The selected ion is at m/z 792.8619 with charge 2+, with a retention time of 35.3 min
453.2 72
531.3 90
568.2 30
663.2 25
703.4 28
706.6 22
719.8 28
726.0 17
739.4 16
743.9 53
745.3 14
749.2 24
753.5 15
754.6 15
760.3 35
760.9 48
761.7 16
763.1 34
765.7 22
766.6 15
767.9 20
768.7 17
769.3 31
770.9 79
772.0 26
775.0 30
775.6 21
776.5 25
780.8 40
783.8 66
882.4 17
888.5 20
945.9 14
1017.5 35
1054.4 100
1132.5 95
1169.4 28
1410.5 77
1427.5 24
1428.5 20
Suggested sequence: [TMT6plex]-WDTAGQEDYDR [very high]
Elemental formula: C65[13C]4H98N17[15N]O25; Bonds covered: 8 of 10; Order taken from the database: T3-A4, Y9-D10
Peak labels:
453.2 72 y3+
531.3 90 b2+
568.2 30 y4+
663.2 25 ?
703.4 28 b4+
706.6 22 ?
719.8 28 ?
726.0 17 ?
739.4 16 ?
743.9 53 ?
745.3 14 ?
749.2 24 ?
753.5 15 ?
754.6 15 ?
760.3 35 b5+
760.9 48 ?
761.7 16 ?
763.1 34 ?
765.7 22 ?
766.6 15 ?
767.9 20 ?
768.7 17 ?
769.3 31 ?
770.9 79 ?
772.0 26 ?
775.0 30 ?
775.6 21 ?
776.5 25 ?
780.8 40 ?
783.8 66 prec-H2O++
882.4 17 y7+
888.5 20 b6+
945.9 14 ?
1017.5 35 b7+
1054.4 100 y9+
1132.5 95 b8+
1169.4 28 y10+
1410.5 77 b10+
1427.5 24 ?
1428.5 20 ?

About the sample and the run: Species of origin: Homo sapiens. Recorded for this sample: run type: fraction series; strain: Jurkat; material: cells; health: T-cell acute lymphoblastic leukemia cell line; time: 4 hours; tmt channels: vehicle (DMSO) x3, ALV1 1 µM, ALV2 1 µM; fraction: 2. The digesting enzyme was trypsin. Fragment spectra were generated by CID and measured on Orbitrap Fusion Lumos. Fragments were measured at unit resolution, so match them within 0.5 m/z.